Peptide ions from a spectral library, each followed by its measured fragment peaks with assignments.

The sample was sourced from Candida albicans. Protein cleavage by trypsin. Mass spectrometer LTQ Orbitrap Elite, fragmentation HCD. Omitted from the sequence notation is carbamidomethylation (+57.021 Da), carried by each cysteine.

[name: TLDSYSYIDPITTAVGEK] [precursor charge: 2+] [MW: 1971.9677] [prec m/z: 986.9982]
[101.072,14%]
[110.072,32%]
[120.082,22%]
[129.103,35%] y(1)-H2O
[130.088,13%] y(1)-NH3
[136.076,64%] immonium Y
[147.114,26%] y(1)
[159.092,19%]
[169.135,13%]
[183.150,14%]
[187.145,98%] a(2)
[197.131,16%] b(2)-H2O
[203.068,20%] int(DS)
[214.121,13%]
[215.140,49%] b(2)
[223.109,16%] int(SY-CO)
[229.120,14%] int(LD)
[251.104,22%] int(SY)
[284.162,16%]
[320.125,13%]
[322.190,14%]
[330.168,27%] b(3)
[333.180,41%] y(3)
[348.122,13%]
[399.190,23%] b(4)-H2O
[417.201,18%] b(4)
[432.248,26%] y(4)
[503.284,20%] y(5)
[562.252,14%] b(5)-H2O
[604.337,26%] y(6)
[631.270,14%]
[663.312,17%]
[705.384,30%] y(7)
[915.518,100%] y(9)
[1030.546,67%] y(10)
[1097.523,16%]
[1143.630,37%] y(11)
[1306.695,22%] y(12)
[1393.724,39%] y(13)
[1447.791,13%]
Confidence: very high, 99%

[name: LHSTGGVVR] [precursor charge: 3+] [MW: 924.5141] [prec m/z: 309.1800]
[102.056,11%]
[104.054,10%]
[110.072,69%] immonium H
[115.087,9%]
[116.072,9%]
[120.082,77%]
[129.103,76%] int(GV-CO)
[130.087,33%]
[136.077,20%]
[142.098,7%]
[147.114,61%]
[155.082,11%]
[157.098,5%] int(GV)
[158.094,11%] y(1)-NH3
[166.062,10%]
[175.120,82%] y(1)
[183.114,16%]
[191.078,5%]
[201.125,6%]
[215.141,7%]
[223.157,9%] a(2)
[225.099,7%] int(HS)
[234.125,13%]
[237.122,6%]
[240.136,7%]
[251.152,32%] b(2)
[257.163,16%] y(2)-NH3
[258.146,17%]
[262.141,5%]
[274.189,100%] y(2)
[276.155,13%]
[306.161,6%]
[338.186,6%] b(3)
[369.228,15%]
[373.257,12%] y(3)
[389.242,9%]
[423.232,7%]
[430.281,13%] y(4)
[473.240,12%]
[487.302,6%] y(5)
Confidence: very high, 99%

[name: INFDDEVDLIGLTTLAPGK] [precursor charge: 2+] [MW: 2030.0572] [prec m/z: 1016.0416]
[120.082,18%] immonium F
[129.103,11%] y(1)-H2O
[130.087,5%] y(1)-NH3
[136.077,5%]
[147.114,12%] y(1)
[183.114,12%]
[200.141,5%] a(2)
[201.125,6%] int(EV-CO)
[204.135,16%] y(2)
[211.109,8%] b(2)-NH3
[228.136,36%] b(2)
[229.119,6%] int(EV)
[234.125,7%] int(NF-CO)
[245.077,7%] int(DE)
[262.120,10%] int(NF)
[301.189,100%] y(3)
[344.147,6%] int(DEV)
[360.106,8%] int(DDE)
[372.227,32%] y(4)
[375.204,6%] b(3)
[377.148,6%] int(NFD)
[378.130,5%] int(FDD)
[459.174,6%] int(DDEV)
[485.311,5%] y(5)
[492.175,6%] int(NFDD)
[507.174,6%] int(FDDE)
[557.336,6%]
[586.362,6%] y(6)
[621.218,8%]
[687.408,10%] y(7)
[857.516,30%] y(9)
[920.491,7%]
[948.401,7%] b(8)
[970.605,11%] y(10)
[1033.577,8%]
[1083.687,5%] y(11)
[1146.665,10%]
[1198.715,13%] y(12)
[1259.745,6%]
[1297.786,6%] y(13)
Confidence: very high, 99%